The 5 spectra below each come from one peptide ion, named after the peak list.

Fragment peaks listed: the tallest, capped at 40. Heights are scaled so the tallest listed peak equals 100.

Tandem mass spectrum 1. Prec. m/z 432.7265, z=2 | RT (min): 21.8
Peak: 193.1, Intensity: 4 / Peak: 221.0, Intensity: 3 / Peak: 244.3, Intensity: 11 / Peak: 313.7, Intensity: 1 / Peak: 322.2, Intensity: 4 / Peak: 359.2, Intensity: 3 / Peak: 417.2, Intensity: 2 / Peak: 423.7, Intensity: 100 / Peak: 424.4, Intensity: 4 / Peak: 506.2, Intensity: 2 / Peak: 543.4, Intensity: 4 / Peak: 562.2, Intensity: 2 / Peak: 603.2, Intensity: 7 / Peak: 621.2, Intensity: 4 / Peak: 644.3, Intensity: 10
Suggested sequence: GYTLADPK
Chance of being right: 0.99
Also possible: none
Peaks accounted for:
Peak: 193.1, Intensity: 4 a2 / Peak: 221.0, Intensity: 3 b2 / Peak: 244.3, Intensity: 11 y2 / Peak: 313.7, Intensity: 1 unknown / Peak: 322.2, Intensity: 4 b3 / Peak: 359.2, Intensity: 3 y3 / Peak: 417.2, Intensity: 2 b4-H2O / Peak: 423.7, Intensity: 100 precursor-H2O^2+ / Peak: 424.4, Intensity: 4 unknown / Peak: 506.2, Intensity: 2 b5 / Peak: 543.4, Intensity: 4 y5 / Peak: 562.2, Intensity: 2 unknown / Peak: 603.2, Intensity: 7 b6-H2O / Peak: 621.2, Intensity: 4 b6 / Peak: 644.3, Intensity: 10 y6

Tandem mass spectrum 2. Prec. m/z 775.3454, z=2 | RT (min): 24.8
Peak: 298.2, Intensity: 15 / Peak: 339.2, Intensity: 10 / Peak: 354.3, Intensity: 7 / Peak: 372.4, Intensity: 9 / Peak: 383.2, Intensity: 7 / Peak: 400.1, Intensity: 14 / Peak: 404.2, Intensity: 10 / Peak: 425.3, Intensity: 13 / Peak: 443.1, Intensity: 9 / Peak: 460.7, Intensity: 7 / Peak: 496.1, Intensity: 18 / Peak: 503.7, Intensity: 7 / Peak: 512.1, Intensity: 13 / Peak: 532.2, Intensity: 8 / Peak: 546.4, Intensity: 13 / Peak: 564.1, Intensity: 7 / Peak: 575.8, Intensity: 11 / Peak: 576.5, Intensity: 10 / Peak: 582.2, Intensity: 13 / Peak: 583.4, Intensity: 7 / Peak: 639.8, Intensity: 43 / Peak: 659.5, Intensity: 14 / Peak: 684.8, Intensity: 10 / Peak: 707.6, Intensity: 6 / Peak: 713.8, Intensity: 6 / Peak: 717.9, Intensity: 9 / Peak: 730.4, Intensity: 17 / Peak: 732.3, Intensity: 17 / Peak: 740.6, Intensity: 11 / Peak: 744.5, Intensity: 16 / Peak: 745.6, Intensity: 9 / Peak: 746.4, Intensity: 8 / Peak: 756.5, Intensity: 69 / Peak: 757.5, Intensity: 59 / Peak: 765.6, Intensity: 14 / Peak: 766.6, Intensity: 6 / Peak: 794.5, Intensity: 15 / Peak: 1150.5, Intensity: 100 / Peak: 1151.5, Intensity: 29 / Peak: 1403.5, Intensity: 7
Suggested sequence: DGVGAPC(+57.02)VSATSDEGK
Chance of being right: 0.90
Also possible: none
Peaks accounted for:
Peak: 298.2, Intensity: 15 unknown / Peak: 339.2, Intensity: 10 unknown / Peak: 354.3, Intensity: 7 unknown / Peak: 372.4, Intensity: 9 a5 / Peak: 383.2, Intensity: 7 b5-NH3 / Peak: 400.1, Intensity: 14 b5 / Peak: 404.2, Intensity: 10 unknown / Peak: 425.3, Intensity: 13 unknown / Peak: 443.1, Intensity: 9 unknown / Peak: 460.7, Intensity: 7 unknown / Peak: 496.1, Intensity: 18 unknown / Peak: 503.7, Intensity: 7 unknown / Peak: 512.1, Intensity: 13 unknown / Peak: 532.2, Intensity: 8 unknown / Peak: 546.4, Intensity: 13 unknown / Peak: 564.1, Intensity: 7 unknown / Peak: 575.8, Intensity: 11 y11^2+ / Peak: 576.5, Intensity: 10 unknown / Peak: 582.2, Intensity: 13 unknown / Peak: 583.4, Intensity: 7 unknown / Peak: 639.8, Intensity: 43 y13^2+ / Peak: 659.5, Intensity: 14 unknown / Peak: 684.8, Intensity: 10 unknown / Peak: 707.6, Intensity: 6 y7 / Peak: 713.8, Intensity: 6 unknown / Peak: 717.9, Intensity: 9 y15^2+ / Peak: 730.4, Intensity: 17 unknown / Peak: 732.3, Intensity: 17 unknown / Peak: 740.6, Intensity: 11 unknown / Peak: 744.5, Intensity: 16 unknown / Peak: 745.6, Intensity: 9 unknown / Peak: 746.4, Intensity: 8 unknown / Peak: 756.5, Intensity: 69 b8 / Peak: 757.5, Intensity: 59 unknown / Peak: 765.6, Intensity: 14 unknown / Peak: 766.6, Intensity: 6 unknown / Peak: 794.5, Intensity: 15 y8 / Peak: 1150.5, Intensity: 100 y11 / Peak: 1151.5, Intensity: 29 y11 M+1 / Peak: 1403.5, Intensity: 7 b15

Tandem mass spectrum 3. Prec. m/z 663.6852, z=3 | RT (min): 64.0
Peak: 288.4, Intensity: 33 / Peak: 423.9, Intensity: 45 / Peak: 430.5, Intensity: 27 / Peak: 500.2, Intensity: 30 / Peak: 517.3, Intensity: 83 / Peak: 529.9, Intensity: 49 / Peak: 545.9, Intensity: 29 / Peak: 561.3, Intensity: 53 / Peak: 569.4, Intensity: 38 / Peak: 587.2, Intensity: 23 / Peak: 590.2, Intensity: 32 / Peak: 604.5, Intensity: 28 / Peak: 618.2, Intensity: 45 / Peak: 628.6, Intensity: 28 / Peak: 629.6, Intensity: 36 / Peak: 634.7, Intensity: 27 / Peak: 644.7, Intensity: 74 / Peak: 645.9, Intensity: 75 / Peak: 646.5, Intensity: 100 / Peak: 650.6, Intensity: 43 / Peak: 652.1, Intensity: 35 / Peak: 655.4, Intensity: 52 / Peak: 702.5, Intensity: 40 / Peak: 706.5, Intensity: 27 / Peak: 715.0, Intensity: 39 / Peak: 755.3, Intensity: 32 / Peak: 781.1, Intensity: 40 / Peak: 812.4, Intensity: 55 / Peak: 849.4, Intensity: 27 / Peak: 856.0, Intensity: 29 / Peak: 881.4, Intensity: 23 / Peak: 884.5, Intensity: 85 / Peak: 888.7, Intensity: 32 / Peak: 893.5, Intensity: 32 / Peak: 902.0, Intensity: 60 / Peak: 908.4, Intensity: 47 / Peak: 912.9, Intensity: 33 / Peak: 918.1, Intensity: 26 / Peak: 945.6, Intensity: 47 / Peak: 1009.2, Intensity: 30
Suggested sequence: SVFNIGSLLLGDANADNLR
Chance of being right: 0.99
Also possible: none
Peaks accounted for:
Peak: 288.4, Intensity: 33 y2 / Peak: 423.9, Intensity: 45 unknown / Peak: 430.5, Intensity: 27 unknown / Peak: 500.2, Intensity: 30 y4-NH3 / Peak: 517.3, Intensity: 83 y4 / Peak: 529.9, Intensity: 49 y10^2+ / Peak: 545.9, Intensity: 29 unknown / Peak: 561.3, Intensity: 53 b5 / Peak: 569.4, Intensity: 38 unknown / Peak: 587.2, Intensity: 23 unknown / Peak: 590.2, Intensity: 32 unknown / Peak: 604.5, Intensity: 28 unknown / Peak: 618.2, Intensity: 45 b6 / Peak: 628.6, Intensity: 28 unknown / Peak: 629.6, Intensity: 36 unknown / Peak: 634.7, Intensity: 27 unknown / Peak: 644.7, Intensity: 74 b13^2+ / Peak: 645.9, Intensity: 75 unknown / Peak: 646.5, Intensity: 100 unknown / Peak: 650.6, Intensity: 43 unknown / Peak: 652.1, Intensity: 35 unknown / Peak: 655.4, Intensity: 52 unknown / Peak: 702.5, Intensity: 40 y6 / Peak: 706.5, Intensity: 27 unknown / Peak: 715.0, Intensity: 39 y14^2+ / Peak: 755.3, Intensity: 32 unknown / Peak: 781.1, Intensity: 40 unknown / Peak: 812.4, Intensity: 55 unknown / Peak: 849.4, Intensity: 27 unknown / Peak: 856.0, Intensity: 29 unknown / Peak: 881.4, Intensity: 23 unknown / Peak: 884.5, Intensity: 85 unknown / Peak: 888.7, Intensity: 32 y8 / Peak: 893.5, Intensity: 32 unknown / Peak: 902.0, Intensity: 60 y17^2+ / Peak: 908.4, Intensity: 47 b18^2+ / Peak: 912.9, Intensity: 33 unknown / Peak: 918.1, Intensity: 26 unknown / Peak: 945.6, Intensity: 47 y9 / Peak: 1009.2, Intensity: 30 unknown

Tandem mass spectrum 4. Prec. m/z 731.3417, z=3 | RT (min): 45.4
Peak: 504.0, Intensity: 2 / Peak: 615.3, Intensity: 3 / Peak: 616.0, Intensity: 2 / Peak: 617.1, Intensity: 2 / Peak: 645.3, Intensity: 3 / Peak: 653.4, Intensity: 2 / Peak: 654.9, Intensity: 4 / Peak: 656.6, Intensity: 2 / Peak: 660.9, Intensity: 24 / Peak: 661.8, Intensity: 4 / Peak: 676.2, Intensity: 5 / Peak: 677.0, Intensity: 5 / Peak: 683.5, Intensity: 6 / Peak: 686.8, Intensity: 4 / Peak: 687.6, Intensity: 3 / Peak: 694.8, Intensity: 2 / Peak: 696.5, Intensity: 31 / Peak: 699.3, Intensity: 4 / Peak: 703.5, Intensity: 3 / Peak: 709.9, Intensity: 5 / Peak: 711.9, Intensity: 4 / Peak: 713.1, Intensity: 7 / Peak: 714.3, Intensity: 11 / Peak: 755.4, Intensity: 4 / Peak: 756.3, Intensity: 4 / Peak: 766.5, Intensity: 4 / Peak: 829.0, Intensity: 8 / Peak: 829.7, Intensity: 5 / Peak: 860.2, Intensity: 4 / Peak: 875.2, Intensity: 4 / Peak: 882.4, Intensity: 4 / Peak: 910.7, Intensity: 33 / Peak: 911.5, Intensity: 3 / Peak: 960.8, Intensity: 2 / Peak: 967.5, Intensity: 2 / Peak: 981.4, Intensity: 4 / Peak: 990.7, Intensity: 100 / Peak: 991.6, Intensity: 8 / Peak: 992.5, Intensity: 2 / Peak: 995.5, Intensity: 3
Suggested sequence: VIC(+57.02)YFSAGTYEEWRPDAK
Chance of being right: 0.90
Also possible: none
Peaks accounted for:
Peak: 504.0, Intensity: 2 unknown / Peak: 615.3, Intensity: 3 unknown / Peak: 616.0, Intensity: 2 unknown / Peak: 617.1, Intensity: 2 unknown / Peak: 645.3, Intensity: 3 unknown / Peak: 653.4, Intensity: 2 unknown / Peak: 654.9, Intensity: 4 unknown / Peak: 656.6, Intensity: 2 unknown / Peak: 660.9, Intensity: 24 y16^3+ / Peak: 661.8, Intensity: 4 unknown / Peak: 676.2, Intensity: 5 unknown / Peak: 677.0, Intensity: 5 unknown / Peak: 683.5, Intensity: 6 b5 / Peak: 686.8, Intensity: 4 unknown / Peak: 687.6, Intensity: 3 unknown / Peak: 694.8, Intensity: 2 unknown / Peak: 696.5, Intensity: 31 unknown / Peak: 699.3, Intensity: 4 unknown / Peak: 703.5, Intensity: 3 unknown / Peak: 709.9, Intensity: 5 unknown / Peak: 711.9, Intensity: 4 y12^2+ / Peak: 713.1, Intensity: 7 unknown / Peak: 714.3, Intensity: 11 unknown / Peak: 755.4, Intensity: 4 unknown / Peak: 756.3, Intensity: 4 unknown / Peak: 766.5, Intensity: 4 unknown / Peak: 829.0, Intensity: 8 y14^2+ / Peak: 829.7, Intensity: 5 unknown / Peak: 860.2, Intensity: 4 unknown / Peak: 875.2, Intensity: 4 unknown / Peak: 882.4, Intensity: 4 unknown / Peak: 910.7, Intensity: 33 y15^2+ / Peak: 911.5, Intensity: 3 unknown / Peak: 960.8, Intensity: 2 unknown / Peak: 967.5, Intensity: 2 unknown / Peak: 981.4, Intensity: 4 unknown / Peak: 990.7, Intensity: 100 y16^2+ / Peak: 991.6, Intensity: 8 unknown / Peak: 992.5, Intensity: 2 unknown / Peak: 995.5, Intensity: 3 unknown

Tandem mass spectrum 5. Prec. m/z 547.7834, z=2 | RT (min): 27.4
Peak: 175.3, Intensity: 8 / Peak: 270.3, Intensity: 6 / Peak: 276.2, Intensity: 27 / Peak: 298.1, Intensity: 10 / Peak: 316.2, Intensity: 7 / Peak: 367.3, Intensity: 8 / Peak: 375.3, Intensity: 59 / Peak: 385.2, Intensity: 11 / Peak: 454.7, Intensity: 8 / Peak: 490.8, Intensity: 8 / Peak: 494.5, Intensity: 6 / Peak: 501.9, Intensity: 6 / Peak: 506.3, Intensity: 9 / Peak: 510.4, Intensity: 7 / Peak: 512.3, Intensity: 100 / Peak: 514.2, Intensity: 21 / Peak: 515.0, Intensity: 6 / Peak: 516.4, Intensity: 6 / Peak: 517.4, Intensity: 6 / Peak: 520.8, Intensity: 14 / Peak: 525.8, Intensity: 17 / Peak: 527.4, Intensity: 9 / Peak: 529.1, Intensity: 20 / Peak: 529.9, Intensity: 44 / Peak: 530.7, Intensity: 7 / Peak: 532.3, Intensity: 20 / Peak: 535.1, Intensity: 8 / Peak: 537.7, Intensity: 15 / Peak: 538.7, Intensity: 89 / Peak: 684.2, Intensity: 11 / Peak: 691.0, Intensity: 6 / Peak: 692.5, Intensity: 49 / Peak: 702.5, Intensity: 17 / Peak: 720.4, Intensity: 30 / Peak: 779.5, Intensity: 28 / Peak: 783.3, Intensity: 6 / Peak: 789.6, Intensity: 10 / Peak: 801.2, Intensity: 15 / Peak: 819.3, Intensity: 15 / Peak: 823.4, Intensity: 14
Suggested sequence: GGGGSSFGIVTR
Chance of being right: 0.99
Also possible: none
Peaks accounted for:
Peak: 175.3, Intensity: 8 y1 / Peak: 270.3, Intensity: 6 unknown / Peak: 276.2, Intensity: 27 y2 / Peak: 298.1, Intensity: 10 b5-H2O / Peak: 316.2, Intensity: 7 b5 / Peak: 367.3, Intensity: 8 unknown / Peak: 375.3, Intensity: 59 y3 / Peak: 385.2, Intensity: 11 b6-H2O / Peak: 454.7, Intensity: 8 unknown / Peak: 490.8, Intensity: 8 y10^2+ / Peak: 494.5, Intensity: 6 unknown / Peak: 501.9, Intensity: 6 unknown / Peak: 506.3, Intensity: 9 unknown / Peak: 510.4, Intensity: 7 y11-H2O^2+ / Peak: 512.3, Intensity: 100 unknown / Peak: 514.2, Intensity: 21 unknown / Peak: 515.0, Intensity: 6 unknown / Peak: 516.4, Intensity: 6 unknown / Peak: 517.4, Intensity: 6 unknown / Peak: 520.8, Intensity: 14 unknown / Peak: 525.8, Intensity: 17 unknown / Peak: 527.4, Intensity: 9 y5-H2O / Peak: 529.1, Intensity: 20 unknown / Peak: 529.9, Intensity: 44 unknown / Peak: 530.7, Intensity: 7 unknown / Peak: 532.3, Intensity: 20 b7-H2O / Peak: 535.1, Intensity: 8 unknown / Peak: 537.7, Intensity: 15 unknown / Peak: 538.7, Intensity: 89 precursor-H2O^2+ / Peak: 684.2, Intensity: 11 unknown / Peak: 691.0, Intensity: 6 unknown / Peak: 692.5, Intensity: 49 y6 / Peak: 702.5, Intensity: 17 b9-H2O / Peak: 720.4, Intensity: 30 b9 / Peak: 779.5, Intensity: 28 y7 / Peak: 783.3, Intensity: 6 unknown / Peak: 789.6, Intensity: 10 unknown / Peak: 801.2, Intensity: 15 unknown / Peak: 819.3, Intensity: 15 b10 / Peak: 823.4, Intensity: 14 unknown

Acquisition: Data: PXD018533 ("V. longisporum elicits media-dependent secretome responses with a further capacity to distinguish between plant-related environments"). This sample is of Verticillium longisporum origin. Recorded for this sample: strain: Vl43; material: culture supernatant (exoproteome); medium: simulated xylem medium; time: 4 days in test medium after 4 days pre-culture. Cleaved with trypsin. Instrument = LTQ Orbitrap Velos; fragmentation = CID. Fragment masses are of low resolution, good to about 0.5 m/z.